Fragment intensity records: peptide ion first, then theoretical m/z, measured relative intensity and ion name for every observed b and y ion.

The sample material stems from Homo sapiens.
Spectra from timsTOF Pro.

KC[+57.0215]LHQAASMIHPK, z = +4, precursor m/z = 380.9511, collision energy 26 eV
244.166 ... 999 [y2]
334.171 ... 426 [b5^2]
381.224 ... 396 [y3]
402.217 ... 350 [b3]
405.208 ... 766 [b7^2]
448.724 ... 695 [b8^2]
539.276 ... 477 [b4]
667.334 ... 107 [b5]
712.381 ... 51 [y6]
896.441 ... 157 [b8]
982.514 ... 350 [y9]
1027.481 ... 223 [b9]

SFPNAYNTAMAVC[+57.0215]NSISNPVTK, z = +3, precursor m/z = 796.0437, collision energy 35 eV
248.160 ... 616 [y2]
444.282 ... 951 [y4]
446.203 ... 543 [b4]
480.261 ... 503 [y9^2]
517.241 ... 584 [b5]
558.325 ... 599 [y5]
560.277 ... 727 [y10^2]
609.811 ... 599 [y11^2]
645.357 ... 743 [y6]
680.304 ... 80 [b6]
758.441 ... 679 [y7]
794.347 ... 440 [b7]
796.892 ... 871 [y15^2]
845.473 ... 463 [y8]
853.914 ... 999 [y16^2]
895.394 ... 616 [b8]
959.516 ... 520 [y9]
966.432 ... 687 [b9]
1076.512 ... 815 [y20^2]
1119.546 ... 440 [y10]
1168.509 ... 88 [b11]
1218.615 ... 184 [y11]

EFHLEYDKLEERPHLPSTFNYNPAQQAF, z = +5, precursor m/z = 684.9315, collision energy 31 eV
365.182 ... 486 [y3]
414.177 ... 672 [b3]
527.261 ... 398 [b4]
656.304 ... 442 [b5]
661.330 ... 725 [y6]
717.333 ... 946 [b11^2]
775.373 ... 424 [y7]
912.439 ... 999 [b14^2]
968.981 ... 831 [b15^2]
1017.508 ... 778 [b16^2]
1244.124 ... 495 [y21^2]
1380.656 ... 610 [b22^2]

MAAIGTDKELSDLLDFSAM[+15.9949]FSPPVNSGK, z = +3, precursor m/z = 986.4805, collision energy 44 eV
274.122 ... 958 [b3]
405.209 ... 598 [y4]
540.263 ... 937 [y10^2]
698.383 ... 433 [y7]
785.415 ... 402 [y8]
788.397 ... 216 [b8]
932.484 ... 999 [y9]
1232.583 ... 505 [b12]

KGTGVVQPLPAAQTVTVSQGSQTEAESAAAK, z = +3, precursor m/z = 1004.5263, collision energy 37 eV
360.224 ... 368 [y4]
443.261 ... 671 [b5]
447.256 ... 959 [y5]
542.330 ... 496 [b6]
560.330 ... 567 [b12^2]
576.299 ... 72 [y6]
639.302 ... 599 [y13^2]
647.336 ... 408 [y7]
670.388 ... 160 [b7]
674.883 ... 216 [b14^2]
682.818 ... 999 [y14^2]
724.417 ... 160 [b15^2]
732.352 ... 863 [y15^2]
767.441 ... 512 [b8]
774.941 ... 663 [b16^2]
782.876 ... 775 [y16^2]
824.475 ... 679 [b17^2]
867.991 ... 591 [b18^2]
877.426 ... 496 [y9]
880.525 ... 376 [b9]
932.020 ... 456 [b19^2]
960.531 ... 72 [b20^2]
1005.485 ... 464 [y10]
1066.527 ... 192 [y22^2]
1068.076 ... 703 [b22^2]
1092.517 ... 384 [y11]
1118.600 ... 416 [b23^2]
1119.652 ... 392 [b12]
1149.538 ... 280 [y12]
1171.595 ... 567 [y24^2]
1183.122 ... 408 [b24^2]
1277.597 ... 200 [y13]
1283.161 ... 400 [b26^2]
1348.758 ... 400 [b14]
1364.629 ... 503 [y14]
1463.697 ... 336 [y15]

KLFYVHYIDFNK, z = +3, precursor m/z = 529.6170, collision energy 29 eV
242.186 ... 654 [b2]
261.156 ... 848 [y2]
394.726 ... 618 [b6^2]
408.224 ... 448 [y3]
468.732 ... 666 [y7^2]
523.251 ... 551 [y4]
552.318 ... 605 [b4]
590.313 ... 630 [b9^2]
636.335 ... 999 [y5]
651.386 ... 212 [b5]
673.332 ... 654 [y10^2]
788.445 ... 539 [b6]
799.398 ... 575 [y6]
936.457 ... 569 [y7]
1035.526 ... 424 [y8]

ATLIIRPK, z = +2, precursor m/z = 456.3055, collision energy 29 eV
400.267 ... 370 [y3]
513.351 ... 999 [y4]
626.435 ... 931 [y5]
668.445 ... 185 [b6]
739.519 ... 542 [y6]
840.567 ... 228 [y7]

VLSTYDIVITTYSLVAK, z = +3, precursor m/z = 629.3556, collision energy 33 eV
213.160 ... 999 [b2]
430.302 ... 670 [y4]
680.398 ... 812 [y6]
781.445 ... 648 [y7]
792.414 ... 505 [b7]
882.493 ... 615 [y8]
995.577 ... 648 [y9]
1004.566 ... 593 [b9]

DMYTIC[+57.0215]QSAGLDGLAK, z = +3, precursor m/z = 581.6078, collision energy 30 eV
247.075 ... 497 [b2]
331.234 ... 129 [y3]
388.255 ... 240 [y4]
410.138 ... 635 [b3]
416.232 ... 296 [y9^2]
503.282 ... 887 [y5]
511.186 ... 999 [b4]
616.366 ... 171 [y6]
624.270 ... 437 [b5]
667.343 ... 171 [y13^2]
673.388 ... 403 [y7]
744.425 ... 407 [y8]
831.457 ... 304 [y9]
959.516 ... 313 [y10]
1119.546 ... 296 [y11]

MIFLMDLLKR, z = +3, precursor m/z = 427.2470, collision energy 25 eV
303.214 ... 819 [y2]
529.382 ... 874 [y4]
644.409 ... 500 [y5]
775.449 ... 943 [y6]
888.534 ... 999 [y7]

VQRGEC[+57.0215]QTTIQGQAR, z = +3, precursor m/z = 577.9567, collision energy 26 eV
246.156 ... 576 [y2]
336.693 ... 511 [y6^2]
374.215 ... 259 [y3]
429.698 ... 681 [b7^2]
431.236 ... 476 [y4]
480.222 ... 529 [b8^2]
530.746 ... 540 [b9^2]
559.295 ... 999 [y5]
570.299 ... 317 [b5]
587.288 ... 564 [b10^2]
651.317 ... 570 [b11^2]
672.379 ... 546 [y6]
730.330 ... 382 [b6]
752.868 ... 376 [y13^2]
773.426 ... 676 [y7]
858.389 ... 617 [b7]
874.474 ... 394 [y8]
959.436 ... 458 [b8]
1060.484 ... 382 [b9]

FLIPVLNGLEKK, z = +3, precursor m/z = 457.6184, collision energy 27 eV
261.160 ... 389 [b2]
275.208 ... 269 [y2]
450.779 ... 451 [y8^2]
471.297 ... 197 [b4]
499.306 ... 999 [y9^2]
574.356 ... 192 [y5]
688.399 ... 192 [y6]
801.483 ... 125 [y7]
900.551 ... 221 [y8]
997.604 ... 53 [y9]